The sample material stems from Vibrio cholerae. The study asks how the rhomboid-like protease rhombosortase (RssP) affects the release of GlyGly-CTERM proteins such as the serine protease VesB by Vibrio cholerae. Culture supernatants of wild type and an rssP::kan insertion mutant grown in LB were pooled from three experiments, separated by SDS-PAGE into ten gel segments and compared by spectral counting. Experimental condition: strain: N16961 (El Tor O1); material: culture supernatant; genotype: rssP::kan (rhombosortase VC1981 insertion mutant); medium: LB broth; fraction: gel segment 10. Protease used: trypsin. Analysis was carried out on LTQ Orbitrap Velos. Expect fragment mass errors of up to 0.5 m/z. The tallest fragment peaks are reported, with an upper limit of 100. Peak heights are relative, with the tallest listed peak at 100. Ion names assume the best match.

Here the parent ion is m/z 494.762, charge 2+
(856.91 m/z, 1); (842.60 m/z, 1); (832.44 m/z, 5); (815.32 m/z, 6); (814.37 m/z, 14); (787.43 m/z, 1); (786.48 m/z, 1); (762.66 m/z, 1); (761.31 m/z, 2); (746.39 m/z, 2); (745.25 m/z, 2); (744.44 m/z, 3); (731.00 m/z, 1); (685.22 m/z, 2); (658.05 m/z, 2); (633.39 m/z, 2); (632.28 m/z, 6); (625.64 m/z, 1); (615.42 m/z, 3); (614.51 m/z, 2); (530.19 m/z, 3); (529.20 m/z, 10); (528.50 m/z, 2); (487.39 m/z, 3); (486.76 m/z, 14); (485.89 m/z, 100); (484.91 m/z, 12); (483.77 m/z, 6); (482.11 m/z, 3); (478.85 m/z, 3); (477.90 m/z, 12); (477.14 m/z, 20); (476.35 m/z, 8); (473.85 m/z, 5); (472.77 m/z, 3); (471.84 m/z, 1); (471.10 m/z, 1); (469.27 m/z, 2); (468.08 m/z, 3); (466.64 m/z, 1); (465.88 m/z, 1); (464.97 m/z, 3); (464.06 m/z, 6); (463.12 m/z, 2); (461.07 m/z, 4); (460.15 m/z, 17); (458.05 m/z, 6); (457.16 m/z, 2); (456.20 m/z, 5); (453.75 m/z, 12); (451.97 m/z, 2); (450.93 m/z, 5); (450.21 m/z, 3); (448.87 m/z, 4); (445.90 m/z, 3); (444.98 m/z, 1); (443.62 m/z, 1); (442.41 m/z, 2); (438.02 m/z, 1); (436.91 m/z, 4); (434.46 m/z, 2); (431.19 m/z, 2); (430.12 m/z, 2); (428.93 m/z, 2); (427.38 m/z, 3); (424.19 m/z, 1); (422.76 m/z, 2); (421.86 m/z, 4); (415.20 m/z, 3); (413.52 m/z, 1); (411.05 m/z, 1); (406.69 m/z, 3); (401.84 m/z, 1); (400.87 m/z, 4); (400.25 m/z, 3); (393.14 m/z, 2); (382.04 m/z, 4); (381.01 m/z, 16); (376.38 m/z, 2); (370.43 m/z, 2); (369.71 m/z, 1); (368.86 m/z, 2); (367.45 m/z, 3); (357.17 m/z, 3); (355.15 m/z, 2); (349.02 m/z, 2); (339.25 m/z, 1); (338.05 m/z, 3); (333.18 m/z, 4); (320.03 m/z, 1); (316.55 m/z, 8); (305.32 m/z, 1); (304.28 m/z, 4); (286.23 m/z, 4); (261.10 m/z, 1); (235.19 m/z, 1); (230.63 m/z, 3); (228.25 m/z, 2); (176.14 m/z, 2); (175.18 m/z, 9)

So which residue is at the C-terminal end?
It is arginine (R).

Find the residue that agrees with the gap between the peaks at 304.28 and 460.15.
The match is arginine (R): gap 155.87, residue mass 156.10.

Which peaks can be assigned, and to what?
175.18 y1; 304.28 y2; 316.55 y5 2+; 357.17 b3; 381.01 y6 2+; 460.15 y3; 461.07 y3 isotope; 485.89 precursor-H2O 2+; 529.20 b5; 530.19 b5 isotope; 632.28 y5; 633.39 y5 isotope; 761.31 y6; 814.37 b7; 815.32 b7 isotope

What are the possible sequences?
VKEGDRER
Probability correct: 0.95